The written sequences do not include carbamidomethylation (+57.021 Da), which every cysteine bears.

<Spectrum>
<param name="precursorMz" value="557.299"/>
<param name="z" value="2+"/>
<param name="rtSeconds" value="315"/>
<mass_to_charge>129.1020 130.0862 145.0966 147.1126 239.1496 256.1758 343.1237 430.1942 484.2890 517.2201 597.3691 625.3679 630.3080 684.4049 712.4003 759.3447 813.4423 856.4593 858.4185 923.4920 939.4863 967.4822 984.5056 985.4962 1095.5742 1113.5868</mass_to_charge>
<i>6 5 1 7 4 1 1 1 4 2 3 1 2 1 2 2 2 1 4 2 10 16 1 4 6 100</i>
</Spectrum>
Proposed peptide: TAQTSGPNPLK
Chance of being right: 0.90
Modified residues: none; Monoisotopic mass: 1112.5826 Da; Share of listed intensity explained: 81%; Precursor neutral mass: 1112.583 Da; Stretches of unproven order: T1-Q3, G6-L10
Assignments: 129.1020: y1-H2O, 130.0862: y1-NH3, 145.0966: a2, 147.1126: y1, 625.3679: y6, 712.4003: y7, 813.4423: y8, 923.4920: y9-H2O, 939.4863: a10, 967.4822: b10, 1113.5868: precursor

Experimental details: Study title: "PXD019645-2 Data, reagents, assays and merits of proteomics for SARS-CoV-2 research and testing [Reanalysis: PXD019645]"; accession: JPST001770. Proteins were cut into peptides with trypsin. The peptides were measured on Orbitrap Fusion Lumos.